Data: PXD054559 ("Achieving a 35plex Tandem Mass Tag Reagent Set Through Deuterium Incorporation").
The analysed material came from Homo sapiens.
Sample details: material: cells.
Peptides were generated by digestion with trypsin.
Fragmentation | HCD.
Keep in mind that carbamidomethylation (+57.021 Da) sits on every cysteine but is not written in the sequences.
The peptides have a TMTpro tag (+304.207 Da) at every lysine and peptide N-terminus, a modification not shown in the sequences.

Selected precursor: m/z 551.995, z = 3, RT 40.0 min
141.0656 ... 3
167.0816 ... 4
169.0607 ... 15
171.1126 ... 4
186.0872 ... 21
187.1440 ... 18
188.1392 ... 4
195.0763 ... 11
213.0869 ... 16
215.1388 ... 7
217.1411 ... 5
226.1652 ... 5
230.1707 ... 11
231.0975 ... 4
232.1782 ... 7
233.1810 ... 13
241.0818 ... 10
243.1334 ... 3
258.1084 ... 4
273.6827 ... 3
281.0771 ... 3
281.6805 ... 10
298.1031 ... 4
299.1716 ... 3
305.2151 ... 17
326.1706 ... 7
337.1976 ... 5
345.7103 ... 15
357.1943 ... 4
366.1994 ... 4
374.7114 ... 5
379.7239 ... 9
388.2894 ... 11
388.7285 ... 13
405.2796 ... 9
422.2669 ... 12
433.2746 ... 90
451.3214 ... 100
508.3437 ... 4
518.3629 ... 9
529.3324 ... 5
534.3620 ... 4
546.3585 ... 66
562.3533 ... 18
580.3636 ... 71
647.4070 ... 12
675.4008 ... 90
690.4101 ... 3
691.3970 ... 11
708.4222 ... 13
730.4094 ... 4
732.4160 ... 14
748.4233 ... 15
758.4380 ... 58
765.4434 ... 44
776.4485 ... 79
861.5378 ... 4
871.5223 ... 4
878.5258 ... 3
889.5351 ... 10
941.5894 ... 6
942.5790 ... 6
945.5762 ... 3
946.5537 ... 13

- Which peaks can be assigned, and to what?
  y(1) +K at 451.3214, y(1)++ at 226.1652, y(2) +E at 580.3636, y(3) +Q at 708.4222, y(4) +G at 765.4434, y(5) +L at 878.5258, b(1) +Q at 433.2746, b(2) +L at 546.3585, b(3) +E at 675.4008, b(4) +T at 776.4485, b(5) +L at 889.5351, b(6) +G at 946.5537, y(2)-H2O at 562.3533, y(2)-H2O++ at 281.6805, y(3)-H2O at 690.4101, y(3)-NH3 at 691.3970, y(3)-H2O++ at 345.7103, y(4)-NH3 at 748.4233, y(4)-NH3++ at 374.7114, b(2)-NH3 at 529.3324, b(4)-H2O at 758.4380, b(5)-H2O at 871.5223, a(1) at 405.2796, a(2) at 518.3629, a(3) at 647.4070, a(5) at 861.5378, LG internal at 171.1126, GQ internal at 186.0872, TL-CO internal at 187.1440, ET-H2O internal at 213.0869, TL internal at 215.1388, ET internal at 231.0975, LE internal at 243.1334, QE internal at 258.1084, LGQ internal at 299.1716, whole tag at 305.2151

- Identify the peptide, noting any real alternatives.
  QLETLGQEK
How sure: secure

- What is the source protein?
  Keratin, type II cytoskeletal 8 (KRT8, P05787), residues 150 to 158.

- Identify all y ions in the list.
  y1, y2, y3, y4 and y5.